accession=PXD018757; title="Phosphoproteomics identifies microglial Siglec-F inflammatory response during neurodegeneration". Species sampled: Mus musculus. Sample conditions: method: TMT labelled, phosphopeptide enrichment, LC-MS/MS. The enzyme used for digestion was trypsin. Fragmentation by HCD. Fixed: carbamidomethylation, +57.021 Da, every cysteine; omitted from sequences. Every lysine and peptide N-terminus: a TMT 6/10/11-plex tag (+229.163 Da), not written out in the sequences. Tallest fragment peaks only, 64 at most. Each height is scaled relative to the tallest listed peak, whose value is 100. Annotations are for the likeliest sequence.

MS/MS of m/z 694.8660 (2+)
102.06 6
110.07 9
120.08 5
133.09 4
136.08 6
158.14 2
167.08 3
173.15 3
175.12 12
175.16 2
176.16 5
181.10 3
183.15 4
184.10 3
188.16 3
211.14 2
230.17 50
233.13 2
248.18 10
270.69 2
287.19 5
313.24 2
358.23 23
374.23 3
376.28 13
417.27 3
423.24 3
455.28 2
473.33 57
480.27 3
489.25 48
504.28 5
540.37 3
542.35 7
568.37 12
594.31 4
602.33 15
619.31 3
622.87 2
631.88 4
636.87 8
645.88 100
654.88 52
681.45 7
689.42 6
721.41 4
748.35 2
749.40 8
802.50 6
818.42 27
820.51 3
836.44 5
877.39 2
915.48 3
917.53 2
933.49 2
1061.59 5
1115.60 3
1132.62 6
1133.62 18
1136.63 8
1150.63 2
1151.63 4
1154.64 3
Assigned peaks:
376.28,y1
473.33,y2
287.19,b1
374.23,b2
489.25,b3
602.33,b4
749.40,b5
542.35,y3-H3PO4
689.42,y4-H3PO4
802.50,y5-H3PO4
917.53,y6-H3PO4
818.42,b6-H3PO4
915.48,b7-H3PO4
721.41,a5
645.88,parent-H3PO4++
120.08,Imm-F
230.17,tag ion
Sequences that fit:
#1 GSDLFS[Phospho]PK: 0.99
PTMs: phosphorylation on S6 | Molecular formula: C54[13C]8H100N11[15N]2O20P | Cleavages seen: 7 of 7 | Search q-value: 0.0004 | Residues the ladder does not order: none